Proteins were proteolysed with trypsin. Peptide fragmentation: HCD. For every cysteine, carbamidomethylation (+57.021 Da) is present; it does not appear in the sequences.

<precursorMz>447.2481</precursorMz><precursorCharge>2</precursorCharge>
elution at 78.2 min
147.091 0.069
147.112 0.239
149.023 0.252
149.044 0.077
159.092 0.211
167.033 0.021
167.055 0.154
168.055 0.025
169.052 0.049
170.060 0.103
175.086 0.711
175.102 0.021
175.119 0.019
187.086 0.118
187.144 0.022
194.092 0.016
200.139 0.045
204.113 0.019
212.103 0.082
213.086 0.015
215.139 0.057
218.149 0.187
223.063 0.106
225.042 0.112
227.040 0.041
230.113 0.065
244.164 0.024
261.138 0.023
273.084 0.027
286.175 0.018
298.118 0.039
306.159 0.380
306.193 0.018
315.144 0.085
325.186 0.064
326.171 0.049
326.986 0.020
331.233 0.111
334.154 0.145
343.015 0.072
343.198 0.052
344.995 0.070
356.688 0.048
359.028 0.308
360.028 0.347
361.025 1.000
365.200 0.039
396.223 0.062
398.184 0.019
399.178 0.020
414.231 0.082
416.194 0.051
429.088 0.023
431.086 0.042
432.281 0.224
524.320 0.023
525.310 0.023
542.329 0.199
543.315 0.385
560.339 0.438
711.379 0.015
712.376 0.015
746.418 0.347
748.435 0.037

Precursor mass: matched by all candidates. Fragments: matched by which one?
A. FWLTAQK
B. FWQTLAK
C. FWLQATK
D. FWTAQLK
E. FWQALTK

B fits best.

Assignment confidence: firm, 99%
Explained peaks: 560.339 y5, 543.315 y5-NH3, 306.159 a2, 746.418 y6, 147.112 y1, 432.281 y4, 159.092 imm. W, 542.329 y5-H2O, 218.149 y2, 334.154 b2, 331.233 y3, 414.231 internal QTLA, 325.186 internal QTL-H2O, 343.198 internal QTL, 416.194 internal WQT, 200.139 y2-H2O, 365.200 y6-NH3++, 398.184 internal WQT-H2O, 286.175 internal TLA